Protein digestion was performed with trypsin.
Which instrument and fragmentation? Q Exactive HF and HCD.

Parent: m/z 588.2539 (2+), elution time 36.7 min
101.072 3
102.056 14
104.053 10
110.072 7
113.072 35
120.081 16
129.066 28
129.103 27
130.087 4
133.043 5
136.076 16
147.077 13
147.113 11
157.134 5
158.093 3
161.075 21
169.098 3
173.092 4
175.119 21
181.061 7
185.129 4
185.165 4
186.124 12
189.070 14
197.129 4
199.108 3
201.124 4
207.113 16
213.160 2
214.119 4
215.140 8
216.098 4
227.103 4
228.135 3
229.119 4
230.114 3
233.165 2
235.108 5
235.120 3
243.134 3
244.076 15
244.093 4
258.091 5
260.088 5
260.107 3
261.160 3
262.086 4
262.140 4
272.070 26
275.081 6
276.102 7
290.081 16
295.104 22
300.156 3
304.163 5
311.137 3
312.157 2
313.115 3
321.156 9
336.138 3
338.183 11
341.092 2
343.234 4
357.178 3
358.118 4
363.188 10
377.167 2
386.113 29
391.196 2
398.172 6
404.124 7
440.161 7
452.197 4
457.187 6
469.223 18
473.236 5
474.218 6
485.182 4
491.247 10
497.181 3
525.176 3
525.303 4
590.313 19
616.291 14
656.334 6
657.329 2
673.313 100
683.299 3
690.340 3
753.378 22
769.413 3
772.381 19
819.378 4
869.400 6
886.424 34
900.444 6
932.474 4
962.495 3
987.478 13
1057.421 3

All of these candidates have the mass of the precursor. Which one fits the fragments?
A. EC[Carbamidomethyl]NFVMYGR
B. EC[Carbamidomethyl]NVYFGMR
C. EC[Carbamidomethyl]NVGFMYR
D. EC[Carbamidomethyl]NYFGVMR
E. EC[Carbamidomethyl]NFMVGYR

Choose C, EC[Carbamidomethyl]NVGFMYR. Ion matches (b and y): 5 for A, 7 for B, 9 for C, 5 for D and 6 for E.

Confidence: firm, 99%
Explained peaks: 102.056 [a1+], 104.053 [imm M], 120.081 [imm F], 133.043 [imm C(cam)], 136.076 [imm Y], 158.093 [y1-NH3+], 175.119 [y1+], 186.124 [internal-NV-CO], 214.119 [internal-NV], 262.086 [a2+], 272.070 [b2-H2O+], 275.081 [internal-C[Carbamidomethyl]N], 290.081 [b2+], 321.156 [y2-NH3+], 336.138 [internal-GFM], 338.183 [y2+], 386.113 [b3-H2O+], 404.124 [b3+], 452.197 [y3-NH3+], 469.223 [y3+], 485.182 [b4-H2O+], 616.291 [y4+], 673.313 [y5+], 772.381 [y6+], 869.400 [y7-NH3+], 886.424 [y7+]
Probable co-eluting peptide: GMSFYVQTDK [z=2] - 147.113 [y1+], 189.070 [b2+], 262.140 [y2+], 276.102 [b3+], 363.188 [y3+], 491.247 [y4+], 590.313 [y5+], 753.378 [y6+], 900.444 [y7+], 987.478 [y8+]